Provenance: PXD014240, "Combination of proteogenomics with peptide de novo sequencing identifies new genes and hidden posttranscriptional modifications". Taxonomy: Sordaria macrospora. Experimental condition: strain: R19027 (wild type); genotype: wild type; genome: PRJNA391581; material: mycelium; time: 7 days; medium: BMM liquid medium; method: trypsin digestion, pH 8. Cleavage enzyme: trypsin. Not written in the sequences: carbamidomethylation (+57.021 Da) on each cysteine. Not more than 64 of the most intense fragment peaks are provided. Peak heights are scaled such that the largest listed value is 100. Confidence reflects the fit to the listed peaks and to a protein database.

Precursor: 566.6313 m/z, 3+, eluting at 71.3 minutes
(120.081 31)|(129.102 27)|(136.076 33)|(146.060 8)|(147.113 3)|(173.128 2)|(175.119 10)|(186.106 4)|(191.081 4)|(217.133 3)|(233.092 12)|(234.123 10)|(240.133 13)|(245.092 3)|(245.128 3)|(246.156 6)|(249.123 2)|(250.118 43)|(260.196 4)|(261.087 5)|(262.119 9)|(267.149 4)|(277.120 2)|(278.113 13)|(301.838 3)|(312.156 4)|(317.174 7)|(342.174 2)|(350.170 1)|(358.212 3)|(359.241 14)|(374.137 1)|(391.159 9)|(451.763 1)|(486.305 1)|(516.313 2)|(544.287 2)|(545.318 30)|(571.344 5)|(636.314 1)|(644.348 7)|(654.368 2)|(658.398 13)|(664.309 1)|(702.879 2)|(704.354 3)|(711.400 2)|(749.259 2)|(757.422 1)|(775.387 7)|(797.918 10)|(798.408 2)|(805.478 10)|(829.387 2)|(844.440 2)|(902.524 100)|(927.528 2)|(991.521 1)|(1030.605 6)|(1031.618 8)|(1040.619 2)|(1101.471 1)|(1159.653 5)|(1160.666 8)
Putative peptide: NYNFEKPFLWLAR, probability 99%
PTMs: none | Calculated monoisotopic mass: 1696.8726 Da | Mass error: -0.3 ppm | Intensity explained: 69% | Cleavages seen: 10 of 12 | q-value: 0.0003 | Cleavage: one end was not made by the enzyme
Assigned peaks:
(120.081 31) <imm. F>|(129.102 27) <unknown>|(136.076 33) <imm. Y>|(146.060 8) <unknown>|(147.113 3) <unknown>|(173.128 2) <unknown>|(175.119 10) <y1>|(186.106 4) <unknown>|(191.081 4) <unknown>|(217.133 3) <int PF-CO>|(233.092 12) <unknown>|(234.123 10) <int NF-CO>|(240.133 13) <unknown>|(245.092 3) <unknown>|(245.128 3) <int PF>|(246.156 6) <y2>|(249.123 2) <int FE-CO>|(250.118 43) <a2>|(260.196 4) <unknown>|(261.087 5) <b2-NH3>|(262.119 9) <int NF>|(267.149 4) <unknown>|(277.120 2) <int FE>|(278.113 13) <b2>|(301.838 3) <unknown>|(312.156 4) <unknown>|(317.174 7) <unknown>|(342.174 2) <unknown>|(350.170 1) <unknown>|(358.212 3) <int PFL>|(359.241 14) <y3>|(374.137 1) <unknown>|(391.159 9) <int NFE>|(451.763 1) <y7^2+>|(486.305 1) <int KPFL>|(516.313 2) <unknown>|(544.287 2) <int PFLW>|(545.318 30) <y4>|(571.344 5) <unknown>|(636.314 1) <unknown>|(644.348 7) <unknown>|(654.368 2) <unknown>|(658.398 13) <y5>|(664.309 1) <unknown>|(702.879 2) <unknown>|(704.354 3) <unknown>|(711.400 2) <unknown>|(749.259 2) <unknown>|(757.422 1) <unknown>|(775.387 7) <unknown>|(797.918 10) <unknown>|(798.408 2) <unknown>|(805.478 10) <y6>|(829.387 2) <unknown>|(844.440 2) <unknown>|(902.524 100) <y7>|(927.528 2) <unknown>|(991.521 1) <unknown>|(1030.605 6) <y8>|(1031.618 8) <y8 M+1>|(1040.619 2) <unknown>|(1101.471 1) <unknown>|(1159.653 5) <y9>|(1160.666 8) <unknown>